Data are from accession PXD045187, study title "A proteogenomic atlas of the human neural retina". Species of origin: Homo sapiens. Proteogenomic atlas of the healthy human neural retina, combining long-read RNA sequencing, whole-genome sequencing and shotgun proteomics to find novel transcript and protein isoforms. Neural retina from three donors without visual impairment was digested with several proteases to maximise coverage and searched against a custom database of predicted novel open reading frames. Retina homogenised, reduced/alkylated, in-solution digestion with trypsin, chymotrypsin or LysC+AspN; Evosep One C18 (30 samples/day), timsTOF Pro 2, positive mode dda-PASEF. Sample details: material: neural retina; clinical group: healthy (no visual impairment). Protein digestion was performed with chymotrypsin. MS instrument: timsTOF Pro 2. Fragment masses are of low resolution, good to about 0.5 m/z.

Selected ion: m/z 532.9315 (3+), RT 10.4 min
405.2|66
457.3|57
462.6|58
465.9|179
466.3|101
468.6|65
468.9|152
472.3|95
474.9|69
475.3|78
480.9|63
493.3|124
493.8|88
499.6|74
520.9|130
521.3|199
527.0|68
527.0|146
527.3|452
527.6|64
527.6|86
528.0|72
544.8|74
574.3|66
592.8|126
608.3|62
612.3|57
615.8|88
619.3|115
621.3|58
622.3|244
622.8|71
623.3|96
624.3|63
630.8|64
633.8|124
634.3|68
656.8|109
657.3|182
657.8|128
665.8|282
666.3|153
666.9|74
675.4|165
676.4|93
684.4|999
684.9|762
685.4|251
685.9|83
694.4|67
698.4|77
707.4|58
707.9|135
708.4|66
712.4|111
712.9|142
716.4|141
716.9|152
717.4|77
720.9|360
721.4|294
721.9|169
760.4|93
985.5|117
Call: GVQKDRMDKNASTF
Certainty: very strong
Molecular formula: C66H109N21O23S | Mass error: +0.1 ppm | Bonds covered: 7 of 13 | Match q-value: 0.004 | From protein: Src substrate cortactin (CTTN, Q14247) | Organism: Homo sapiens | Measured neutral mass: 1595.773 Da
Explained peaks: b6 = 684.4; p-H2O³⁺ = 527.3; y12²⁺ = 720.9; b12²⁺ = 665.8; b11²⁺ = 622.3; b8²⁺ = 465.9; b13²⁺ = 716.4; y10²⁺ = 592.8; y11²⁺ or b12-H2O²⁺ = 656.8